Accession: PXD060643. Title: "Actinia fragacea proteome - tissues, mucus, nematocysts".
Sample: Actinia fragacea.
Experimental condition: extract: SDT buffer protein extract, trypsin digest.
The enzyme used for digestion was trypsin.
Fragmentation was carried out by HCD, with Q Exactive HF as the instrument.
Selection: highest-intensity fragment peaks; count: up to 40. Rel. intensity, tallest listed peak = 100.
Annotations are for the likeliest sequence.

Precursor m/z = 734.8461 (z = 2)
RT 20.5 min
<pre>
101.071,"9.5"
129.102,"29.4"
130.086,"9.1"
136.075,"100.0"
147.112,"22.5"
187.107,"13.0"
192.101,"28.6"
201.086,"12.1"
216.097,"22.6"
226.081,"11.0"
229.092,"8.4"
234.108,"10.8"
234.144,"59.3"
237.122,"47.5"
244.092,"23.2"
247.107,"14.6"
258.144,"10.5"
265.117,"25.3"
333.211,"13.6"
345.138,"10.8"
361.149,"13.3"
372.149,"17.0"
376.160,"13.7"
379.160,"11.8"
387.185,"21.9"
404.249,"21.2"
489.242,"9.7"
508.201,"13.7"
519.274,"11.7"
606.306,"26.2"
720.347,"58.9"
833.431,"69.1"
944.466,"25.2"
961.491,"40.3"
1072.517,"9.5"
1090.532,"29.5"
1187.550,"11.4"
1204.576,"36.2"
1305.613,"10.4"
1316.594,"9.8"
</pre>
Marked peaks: 136.075: imm Y; 833.431: y8; 234.144: y2; 720.347: y7; 237.122: a2; 961.491: y9; 1204.576: y11; 1090.532: y10; 129.102: y1-H2O; 606.306: y6; 265.117: b2; 944.466: y9-NH3; 244.092: internal-NE; 216.097: internal-TN; 147.112: y1; 404.249: y4; 372.149: internal-NEQ; 247.107: b2-H2O; 508.201: b4; 333.211: y3; 361.149: b3-H2O; 187.107: internal-VS; 379.160: b3; 519.274: y5; 1187.550: y11-NH3; 226.081: internal-NE-H2O; 345.138: internal-TNE; 258.144: internal-AVS; 1305.613: y12; 101.071: imm Q; 1072.517: y10-H2O; 130.086: y1-NH3
Suggested sequence: YTNEQLNSDAVSK
Posterior probability: 99%
Modifications: none
Molecular formula: C61H97N17O25
Precursor mass error: -4.4 ppm
Intensity explained: 88%
Bonds covered: 12 of 12
Source protein: peptidylprolyl isomerase (LOC116303842, A0A6P8ISL5)
Neutral mass: 1467.678 Da
Stretches of unproven order: none